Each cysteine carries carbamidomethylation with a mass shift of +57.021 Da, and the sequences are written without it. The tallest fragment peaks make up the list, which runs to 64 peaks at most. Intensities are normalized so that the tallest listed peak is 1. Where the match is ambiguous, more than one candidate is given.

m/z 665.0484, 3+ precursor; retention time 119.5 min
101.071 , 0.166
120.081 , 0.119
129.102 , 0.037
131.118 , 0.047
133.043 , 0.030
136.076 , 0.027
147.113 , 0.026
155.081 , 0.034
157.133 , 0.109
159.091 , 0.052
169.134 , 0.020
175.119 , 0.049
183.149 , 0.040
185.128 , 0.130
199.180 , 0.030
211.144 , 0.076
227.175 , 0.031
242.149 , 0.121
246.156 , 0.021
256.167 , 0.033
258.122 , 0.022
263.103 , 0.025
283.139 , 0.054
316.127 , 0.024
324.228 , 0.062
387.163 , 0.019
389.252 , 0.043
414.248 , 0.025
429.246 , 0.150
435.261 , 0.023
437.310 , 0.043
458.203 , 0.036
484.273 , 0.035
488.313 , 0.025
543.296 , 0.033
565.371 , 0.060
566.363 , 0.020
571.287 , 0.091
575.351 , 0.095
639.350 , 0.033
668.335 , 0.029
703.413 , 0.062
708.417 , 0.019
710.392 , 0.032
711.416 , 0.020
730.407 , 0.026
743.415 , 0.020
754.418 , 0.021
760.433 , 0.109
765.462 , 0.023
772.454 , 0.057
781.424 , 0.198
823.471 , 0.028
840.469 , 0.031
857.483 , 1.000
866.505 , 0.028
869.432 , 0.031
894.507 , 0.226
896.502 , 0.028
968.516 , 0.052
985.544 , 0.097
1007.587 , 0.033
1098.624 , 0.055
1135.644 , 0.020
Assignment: LAAWEPLILQPGQSVTIR via the M+1 peak
Match probability: 0.90
Theoretical neutral mass: 1991.1204 Da; Intensity explained: 83%; Measured neutral mass: 1992.123 Da (M+1 peak); Order not fixed by the main ion series: L1-A2, W4-E5, T16-I17
Fragment annotation:
101.071 , 0.166 immonium Q
120.081 , 0.119 unassigned
129.102 , 0.037 unassigned
131.118 , 0.047 unassigned
133.043 , 0.030 unassigned
136.076 , 0.027 unassigned
147.113 , 0.026 unassigned
155.081 , 0.034 int(PG)
157.133 , 0.109 a2
159.091 , 0.052 immonium W
169.134 , 0.020 unassigned
175.119 , 0.049 y1
183.149 , 0.040 int(PL-CO)
185.128 , 0.130 b2
199.180 , 0.030 int(LI-CO)
211.144 , 0.076 int(PL)
227.175 , 0.031 int(LI)
242.149 , 0.121 int(LQ)
246.156 , 0.021 unassigned
256.167 , 0.033 b3
258.122 , 0.022 int(AW)
263.103 , 0.025 unassigned
283.139 , 0.054 int(QPG)
316.127 , 0.024 int(WE)
324.228 , 0.062 int(PLI)
387.163 , 0.019 int(AWE)
389.252 , 0.043 y3
414.248 , 0.025 unassigned
429.246 , 0.150 y8²⁺
435.261 , 0.023 unassigned
437.310 , 0.043 int(PLIL)
458.203 , 0.036 int(AAWE)
484.273 , 0.035 y9-H2O²⁺
488.313 , 0.025 y4
543.296 , 0.033 a5
565.371 , 0.060 int(PLILQ)
566.363 , 0.020 unassigned
571.287 , 0.091 b5
575.351 , 0.095 y5
639.350 , 0.033 unassigned
668.335 , 0.029 b6
703.413 , 0.062 y6
708.417 , 0.019 unassigned
710.392 , 0.032 unassigned
711.416 , 0.020 y13²⁺
730.407 , 0.026 unassigned
743.415 , 0.020 y7-NH3
754.418 , 0.021 unassigned
760.433 , 0.109 y7
765.462 , 0.023 unassigned
772.454 , 0.057 unassigned
781.424 , 0.198 b7
823.471 , 0.028 unassigned
840.469 , 0.031 y8-NH3
857.483 , 1.000 y8
866.505 , 0.028 unassigned
869.432 , 0.031 unassigned
894.507 , 0.226 b8
896.502 , 0.028 unassigned
968.516 , 0.052 y9-NH3
985.544 , 0.097 y9
1007.587 , 0.033 b9
1098.624 , 0.055 y10
1135.644 , 0.020 b10

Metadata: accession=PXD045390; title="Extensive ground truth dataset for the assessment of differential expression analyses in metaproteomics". The protein sample was treated with trypsin for digestion. Spectra were recorded on Orbitrap Exploris 480 using HCD fragmentation.